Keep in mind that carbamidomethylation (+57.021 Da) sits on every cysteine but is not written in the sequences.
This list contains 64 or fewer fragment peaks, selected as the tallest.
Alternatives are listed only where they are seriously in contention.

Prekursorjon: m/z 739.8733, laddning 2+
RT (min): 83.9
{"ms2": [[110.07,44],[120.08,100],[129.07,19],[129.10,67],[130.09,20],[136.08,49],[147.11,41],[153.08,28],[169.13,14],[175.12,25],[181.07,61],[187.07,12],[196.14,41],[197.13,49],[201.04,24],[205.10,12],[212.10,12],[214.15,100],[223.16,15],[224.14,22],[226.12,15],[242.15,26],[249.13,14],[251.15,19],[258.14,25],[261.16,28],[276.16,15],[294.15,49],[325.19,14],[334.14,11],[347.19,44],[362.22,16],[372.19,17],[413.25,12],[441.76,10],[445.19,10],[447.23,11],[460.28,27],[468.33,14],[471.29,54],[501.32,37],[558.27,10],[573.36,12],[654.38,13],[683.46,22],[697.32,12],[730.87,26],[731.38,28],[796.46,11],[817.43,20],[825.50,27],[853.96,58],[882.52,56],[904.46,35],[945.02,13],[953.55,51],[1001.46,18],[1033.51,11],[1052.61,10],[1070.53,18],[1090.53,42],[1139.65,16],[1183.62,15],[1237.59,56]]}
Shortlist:
- QIFGESDELIAEK (99%)
Modified residues: none
Formula: C65H103N15O24
Precursor error: +1.4 ppm
Explained intensity: 43%
Bonds covered: 10 of 12
Protein: Triosephosphate isomerase (tpi, Q8MPF2)
Residues: 99-111
Species: Tenebrio molitor
Measured neutral mass: 1477.732 Da
Residues whose order the peaks leave open: Q1-I2, D7-E8
Ions assigned:
  120.08 Imm-F
  129.10 y1-H2O
  130.09 y1-NH3
  147.11 y1
  214.15 a2
  224.14 b2-H2O
  242.15 b2
  258.14 y2-H2O
  276.16 y2
  334.14 int(FGE)
  347.19 y3
  372.19 b3-NH3
  445.19 int(SDEL)
  460.28 y4
  573.36 y5
  730.87 parent-H2O^2+
  731.38 parent-H2O^2+ 13C
  817.43 y7
  904.46 y8
  1001.46 b9-H2O
  1033.51 y9
  1090.53 y10
  1237.59 y11

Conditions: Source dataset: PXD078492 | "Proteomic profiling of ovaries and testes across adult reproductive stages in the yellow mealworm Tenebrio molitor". Organism of origin: Tenebrio molitor. Sample details: material: ovary; time: 1 days post-eclosion. Proteins were digested with trypsin. Mass spectrometer: Q Exactive HF. Fragmentation method: HCD.